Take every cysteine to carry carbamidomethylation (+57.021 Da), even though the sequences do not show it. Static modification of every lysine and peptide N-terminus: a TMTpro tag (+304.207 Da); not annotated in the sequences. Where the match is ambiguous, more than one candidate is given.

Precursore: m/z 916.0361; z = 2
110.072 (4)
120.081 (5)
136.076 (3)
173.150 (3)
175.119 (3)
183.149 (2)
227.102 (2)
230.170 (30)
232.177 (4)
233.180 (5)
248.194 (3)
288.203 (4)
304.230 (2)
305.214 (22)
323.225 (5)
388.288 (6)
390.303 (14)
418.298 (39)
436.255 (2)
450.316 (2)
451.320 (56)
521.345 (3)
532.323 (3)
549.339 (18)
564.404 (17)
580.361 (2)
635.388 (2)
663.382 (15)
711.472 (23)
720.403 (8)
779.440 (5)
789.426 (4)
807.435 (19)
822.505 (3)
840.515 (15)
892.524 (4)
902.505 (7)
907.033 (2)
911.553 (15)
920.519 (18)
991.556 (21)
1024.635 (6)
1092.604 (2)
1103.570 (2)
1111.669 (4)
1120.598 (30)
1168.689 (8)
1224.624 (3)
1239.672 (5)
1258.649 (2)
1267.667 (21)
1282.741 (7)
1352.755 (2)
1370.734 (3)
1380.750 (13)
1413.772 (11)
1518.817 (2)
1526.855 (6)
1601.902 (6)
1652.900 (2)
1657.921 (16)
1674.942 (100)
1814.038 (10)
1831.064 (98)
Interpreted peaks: 451.320 y1 +K, 564.404 y2 +I, 711.472 y3 +F, 840.515 y4 +E, 911.553 y5 +A, 1024.635 y6 +L, 1111.669 y7 +S, 1168.689 y8 +G, 1282.741 y9 +N, 1413.772 y10 +M, 418.298 b1 +L, 549.339 b2 +M, 663.382 b3 +N, 720.403 b4 +G, 807.435 b5 +S, 920.519 b6 +L, 991.556 b7 +A, 1120.598 b8 +E, 1267.667 b9 +F, 1380.750 b10 +I, 822.505 y4-H2O, 789.426 b5-H2O, 902.505 b6-H2O, 1103.570 b8-NH3, 390.303 a1, 521.345 a2, 635.388 a3, 779.440 a5, 892.524 a6, 1092.604 a8, 1239.672 a9, 1352.755 a10, 907.033 precursor-H2O^2+, 1831.064 precursor, 120.081 immonium F, 305.214 intact tag
Putative peptide: LMNGSLAEFIK, probability 99%
Calculated monoisotopic mass: 1830.0570 Da
Bond coverage: 10 of 10
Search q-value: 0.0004
Neutral mass: 1830.058 Da
Residues the ladder does not order: none

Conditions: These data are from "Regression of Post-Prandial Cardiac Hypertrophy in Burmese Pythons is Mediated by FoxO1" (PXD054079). Sample: Python bivittatus. Conditions of this sample: material: heart ventricle tissue; mixed: pooled feeding timepoints (TMT multiplex). Cleavage enzyme: trypsin. Tandem mass spectra were obtained on Q Exactive HF-X. The peak lists were processed by MaxQuant, which moves fragments of known charge to their 1+ m/z.